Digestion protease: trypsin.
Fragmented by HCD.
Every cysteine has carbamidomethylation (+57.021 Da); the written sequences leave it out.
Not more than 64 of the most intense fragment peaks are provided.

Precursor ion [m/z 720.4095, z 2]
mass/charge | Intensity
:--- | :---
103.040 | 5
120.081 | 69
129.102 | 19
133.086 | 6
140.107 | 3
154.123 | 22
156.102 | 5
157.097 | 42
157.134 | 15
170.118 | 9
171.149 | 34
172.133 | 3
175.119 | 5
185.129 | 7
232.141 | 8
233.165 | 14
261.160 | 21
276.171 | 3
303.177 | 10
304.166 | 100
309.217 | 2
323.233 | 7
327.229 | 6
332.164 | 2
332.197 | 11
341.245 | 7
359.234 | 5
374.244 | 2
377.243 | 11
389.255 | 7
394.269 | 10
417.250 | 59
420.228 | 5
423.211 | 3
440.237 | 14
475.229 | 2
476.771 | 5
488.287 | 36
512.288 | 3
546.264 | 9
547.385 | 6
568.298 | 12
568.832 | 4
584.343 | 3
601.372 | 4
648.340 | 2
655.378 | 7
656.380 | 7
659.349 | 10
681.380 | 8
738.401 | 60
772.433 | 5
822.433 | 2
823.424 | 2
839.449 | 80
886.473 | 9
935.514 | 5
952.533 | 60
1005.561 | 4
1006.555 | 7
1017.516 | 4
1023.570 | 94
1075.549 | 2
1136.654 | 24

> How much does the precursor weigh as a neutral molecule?
The calculation (m/z − 1.00728) × 2 returns 1438.804 Da.

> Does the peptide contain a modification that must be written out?
The answer is yes: carbamylation on the N-terminus.

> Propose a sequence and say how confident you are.
[+43.0058]-LFIALTGLQHAGR
Confidence: 0.90

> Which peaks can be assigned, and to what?
175.12	y1+
232.14	y2+
303.18	y3+
440.24	y4+
568.30	y5+
681.38	y6+
738.40	y7+
839.45	y8+
420.23	y8++
952.53	y9+
476.77	y9++
1023.57	y10+
512.29	y10++
1136.65	y11+
568.83	y11++
157.10	b1+
304.17	b2+
417.25	b3+
488.29	b4+
601.37	b5+
423.21	y4-NH3+
935.51	y9-NH3+
1005.56	y10-H2O+
129.10	a1+
276.17	a2+
389.26	a3+
157.13	IA-CO internal
185.13	IA internal
233.17	FI-CO internal
261.16	FI internal
332.20	FIA internal
120.08	imm(F)